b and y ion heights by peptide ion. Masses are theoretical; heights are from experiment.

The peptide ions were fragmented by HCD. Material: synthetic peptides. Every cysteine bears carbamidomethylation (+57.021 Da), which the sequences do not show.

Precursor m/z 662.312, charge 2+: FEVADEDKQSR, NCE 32
[175.119, 37] y1;
[262.151, 52] y2;
[277.118, 999] b2;
[317.169, 6] y5^2+;
[376.187, 196] b3;
[381.691, 21] y6^2+;
[390.210, 72] y3;
[439.204, 90] y7^2+;
[447.224, 30] b4;
[474.723, 272] y8^2+;
[518.305, 207] y4;
[524.257, 611] y9^2+;
[562.251, 23] b5;
[588.778, 165] y10^2+;
[633.331, 130] y5;
[691.293, 4] b6;
[762.374, 194] y6;
[806.320, 13] b7;
[877.401, 363] y7;
[934.415, 5] b8;
[948.438, 610] y8;
[1047.506, 382] y9;
[1062.474, 8] b9;
[1149.506, 3] b10;
[1176.549, 32] y10

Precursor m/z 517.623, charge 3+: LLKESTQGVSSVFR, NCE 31
[175.119, 59] y1;
[227.175, 92] b2;
[298.164, 35] y5^2+;
[322.187, 83] y2;
[336.700, 8] b6^2+;
[347.698, 9] y6^2+;
[355.270, 10] b3;
[400.729, 21] b7^2+;
[421.256, 100] y3;
[429.240, 41] b8^2+;
[440.238, 6] y8^2+;
[478.774, 10] b9^2+;
[484.313, 28] b4;
[508.288, 242] y4;
[522.290, 8] b10^2+;
[571.345, 20] b5;
[595.320, 999] y5;
[662.846, 187] y12^2+;
[672.393, 42] b6;
[694.388, 85] y6;
[719.388, 77] y13^2+;
[751.410, 339] y7;
[800.451, 21] b7;
[857.473, 158] b8;
[879.468, 20] y8;
[956.541, 15] b9;
[1067.548, 16] y10;
[1196.591, 12] y11

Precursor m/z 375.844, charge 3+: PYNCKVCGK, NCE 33
[147.113, 999] y1;
[204.134, 761] y2;
[261.123, 234] b2;
[364.165, 969] y3;
[376.183, 551] y6^2+;
[463.233, 717] y4;
[591.328, 347] y5;
[751.359, 361] y6

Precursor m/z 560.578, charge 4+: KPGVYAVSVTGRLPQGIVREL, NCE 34
[132.102, 16] y1;
[209.126, 3] y3^2+;
[226.155, 19] b2;
[273.158, 3] b5^2+;
[283.176, 4] b3;
[308.676, 11] b6^2+;
[358.211, 5] b7^2+;
[382.245, 25] b4;
[401.727, 22] b8^2+;
[446.933, 5] y12^3+;
[451.261, 4] b9^2+;
[456.269, 17] y8^2+;
[479.956, 3] y13^3+;
[501.785, 13] b10^2+;
[512.811, 4] y9^2+;
[516.314, 61] y4;
[545.308, 60] b5;
[590.862, 17] y10^2+;
[608.346, 7] b12^2+;
[608.356, 7] b18^3+;
[616.345, 314] b6;
[619.372, 352] y11^2+;
[629.398, 10] y5;
[664.888, 11] b13^2+;
[669.896, 999] y12^2+;
[686.420, 66] y6;
[703.404, 8] b20^3+;
[715.414, 122] b7;
[719.430, 220] y13^2+;
[762.946, 391] y14^2+;
[777.444, 5] b15^2+;
[802.446, 93] b8;
[805.954, 9] b16^2+;
[812.481, 17] y15^2+;
[814.478, 9] y7;
[847.999, 3] y16^2+;
[901.514, 16] b9;
[911.531, 28] y8;
[1024.615, 8] y9

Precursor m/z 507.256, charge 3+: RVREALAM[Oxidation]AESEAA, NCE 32
[161.092, 180] y2;
[363.224, 6] b6^2+;
[398.743, 55] b7^2+;
[412.278, 6] b3;
[472.261, 126] b8^2+;
[507.779, 190] b9^2+;
[572.301, 335] b10^2+;
[615.817, 220] b11^2+;
[680.338, 999] b12^2+;
[715.856, 142] b13^2+;
[796.479, 4] b7

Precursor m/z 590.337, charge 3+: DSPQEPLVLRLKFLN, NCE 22
[133.061, 30] y1;
[203.066, 430] b2;
[246.145, 9] y2;
[261.158, 6] y4^2+;
[393.213, 14] y3;
[395.750, 6] y6^2+;
[428.178, 48] b4;
[452.292, 11] y7^2+;
[501.827, 10] y8^2+;
[521.308, 7] y4;
[557.220, 63] b5;
[558.369, 9] y9^2+;
[606.895, 636] y10^2+;
[671.416, 403] y11^2+;
[735.446, 242] y12^2+;
[783.972, 999] y13^2+

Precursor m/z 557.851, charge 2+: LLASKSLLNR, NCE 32
[175.119, 91] y1;
[227.175, 610] b2;
[289.162, 62] y2;
[298.213, 133] b3;
[365.732, 116] y6^2+;
[385.245, 49] b4;
[402.246, 95] y3;
[409.248, 238] y7^2+;
[444.767, 795] y8^2+;
[501.309, 557] y9^2+;
[513.340, 25] b5;
[515.330, 145] y4;
[600.372, 45] b6;
[602.362, 801] y5;
[713.456, 26] b7;
[730.457, 265] y6;
[817.489, 536] y7;
[826.540, 9] b8;
[888.526, 999] y8;
[940.583, 4] b9;
[1001.610, 56] y9

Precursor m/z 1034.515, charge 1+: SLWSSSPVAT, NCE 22
[387.224, 999] y4;
[474.256, 279] y5;
[561.288, 121] y6;
[648.299, 405] b6;
[745.352, 35] b7;
[834.399, 207] y8;
[844.420, 320] b8;
[915.457, 556] b9

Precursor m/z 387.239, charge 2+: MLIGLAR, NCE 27
[175.119, 56] y1;
[245.132, 256] b2;
[246.156, 17] y2;
[265.176, 26] y5^2+;
[321.719, 3] y6^2+;
[358.216, 10] b3;
[359.240, 40] y3;
[415.237, 2] b4;
[416.262, 504] y4;
[529.346, 999] y5;
[642.430, 243] y6